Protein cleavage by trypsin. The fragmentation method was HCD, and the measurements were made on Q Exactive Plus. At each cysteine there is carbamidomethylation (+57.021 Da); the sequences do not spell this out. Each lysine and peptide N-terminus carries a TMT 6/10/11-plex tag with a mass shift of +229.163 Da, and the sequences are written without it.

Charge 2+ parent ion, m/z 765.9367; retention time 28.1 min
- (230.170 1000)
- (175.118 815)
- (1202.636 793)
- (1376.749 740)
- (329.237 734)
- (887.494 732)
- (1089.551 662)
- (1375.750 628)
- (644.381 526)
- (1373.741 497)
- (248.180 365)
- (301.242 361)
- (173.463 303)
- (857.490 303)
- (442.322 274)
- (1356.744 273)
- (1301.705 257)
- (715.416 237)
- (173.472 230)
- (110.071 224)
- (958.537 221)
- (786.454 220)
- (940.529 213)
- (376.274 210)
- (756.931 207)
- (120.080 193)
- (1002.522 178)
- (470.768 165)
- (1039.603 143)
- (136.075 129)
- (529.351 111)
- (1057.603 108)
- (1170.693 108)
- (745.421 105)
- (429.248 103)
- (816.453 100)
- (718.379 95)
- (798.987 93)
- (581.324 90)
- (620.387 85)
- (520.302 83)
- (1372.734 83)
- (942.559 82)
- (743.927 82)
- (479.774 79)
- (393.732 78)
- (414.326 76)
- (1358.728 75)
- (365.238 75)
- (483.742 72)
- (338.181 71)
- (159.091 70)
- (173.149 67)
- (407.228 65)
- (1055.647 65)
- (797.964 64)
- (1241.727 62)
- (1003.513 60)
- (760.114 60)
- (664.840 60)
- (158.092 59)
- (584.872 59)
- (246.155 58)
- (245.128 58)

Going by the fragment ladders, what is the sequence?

Given a precursor m/z of 765.9367 and a charge of 2+, the neutral mass equals 1529.859 Da.

y fragments, read from the C-terminus, starting with one water and one proton (19.018):
y1 175.118: +156.100 = R
y? 745.421: +570.303 = an unresolved gap
y? 816.453: +71.032 = A
y? 887.494: +71.041 = A
y? 1002.522: +115.028 = D
y? 1089.551: +87.029 = S
y? 1202.636: +113.085 = L/I
MH+ minus the last y ion: 328.23 = V with the terminal +229.16

b series, reading in from the N-terminus, initial value a proton (1.007):
b1 329.237: +328.230 = V with the terminal +229.16
b2 442.322: +113.085 = L/I
b3 529.351: +87.029 = S
b4 644.381: +115.030 = D
b5 715.416: +71.035 = A
b6 786.454: +71.038 = A
b7 857.490: +71.036 = A
b8 958.537: +101.047 = T
b9 1057.603: +99.066 = V
b10 1170.693: +113.090 = L/I
b11 1241.727: +71.034 = A
b12 1356.744: +115.017 = D
From the final b ion to the whole peptide (MH+ minus water): 156.11 = R

The matching peptide is VISDAAATVLADR; 1529.862 Da is its calculated mass. The ladders do not distinguish L from I.

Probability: 99%
Annotation:
175.118: y(1) +R
745.421: y(7)
816.453: y(8) +A
887.494: y(9) +A
1002.522: y(10) +D
1089.551: y(11) +S
1202.636: y(12) +I
329.237: b(1) +V
442.322: b(2) +I
529.351: b(3) +S
644.381: b(4) +D
715.416: b(5) +A
786.454: b(6) +A
857.490: b(7) +A
958.537: b(8) +T
1057.603: b(9) +V
1170.693: b(10) +L
1241.727: b(11) +A
1356.744: b(12) +D
158.092: y(1)-NH3
940.529: b(8)-H2O
1039.603: b(9)-H2O
301.242: a(1)
414.326: a(2)
756.931: p-H2O^2+
230.170: intact tag